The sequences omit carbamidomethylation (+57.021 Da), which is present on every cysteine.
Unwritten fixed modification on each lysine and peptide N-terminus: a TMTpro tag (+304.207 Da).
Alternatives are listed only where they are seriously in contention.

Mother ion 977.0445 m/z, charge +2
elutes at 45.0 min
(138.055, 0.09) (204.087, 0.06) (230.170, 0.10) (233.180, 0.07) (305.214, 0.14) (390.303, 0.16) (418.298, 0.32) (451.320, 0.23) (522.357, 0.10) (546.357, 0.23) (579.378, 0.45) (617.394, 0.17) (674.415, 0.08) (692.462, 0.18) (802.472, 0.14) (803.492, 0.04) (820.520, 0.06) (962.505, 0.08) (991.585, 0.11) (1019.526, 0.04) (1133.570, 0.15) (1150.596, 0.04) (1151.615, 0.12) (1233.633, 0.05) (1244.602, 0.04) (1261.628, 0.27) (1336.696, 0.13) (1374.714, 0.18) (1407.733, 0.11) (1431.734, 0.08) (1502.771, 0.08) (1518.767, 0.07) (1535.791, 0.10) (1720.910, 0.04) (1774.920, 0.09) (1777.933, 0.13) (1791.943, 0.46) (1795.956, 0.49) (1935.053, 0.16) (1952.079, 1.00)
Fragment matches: 451.320 y1 +K, 522.357 y2 +A, 579.378 y3 +G, 692.462 y4 +I, 820.520 y5 +Q, 991.585 y7 +GN, 1151.615 y8 +C, 1336.696 y10 +GQ, 1407.733 y11 +A, 1535.791 y12 +Q, 418.298 b1 +I, 546.357 b2 +Q, 617.394 b3 +A, 674.415 b4 +G, 802.472 b5 +Q, 962.505 b6 +C, 1019.526 b7 +G, 1133.570 b8 +N, 1261.628 b9 +Q, 1374.714 b10 +I, 1431.734 b11 +G, 1502.771 b12 +A, 803.492 y5-NH3, 1518.767 y12-NH3, 1244.602 b9-NH3, 390.303 a1, 1233.633 a9, 305.214 intact tag
Matches:
#1 IQAGQCGNQIGAK (confidence 0.50)
#2 LQAGQCGNQIGAK (confidence 0.50)
Precursor neutral mass: 1952.074 Da

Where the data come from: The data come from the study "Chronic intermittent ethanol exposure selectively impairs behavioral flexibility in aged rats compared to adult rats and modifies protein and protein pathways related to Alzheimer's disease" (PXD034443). Organism of origin: Rattus norvegicus. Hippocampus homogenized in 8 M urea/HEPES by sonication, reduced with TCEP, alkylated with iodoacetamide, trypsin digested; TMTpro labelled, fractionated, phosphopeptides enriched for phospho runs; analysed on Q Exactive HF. Recorded for this sample: material: hippocampus; time: aged (70 weeks old at start); tmt mix: ethanol gavage and water gavage rats; fraction: 8. Digest: trypsin. Spectra were acquired on Q Exactive HF.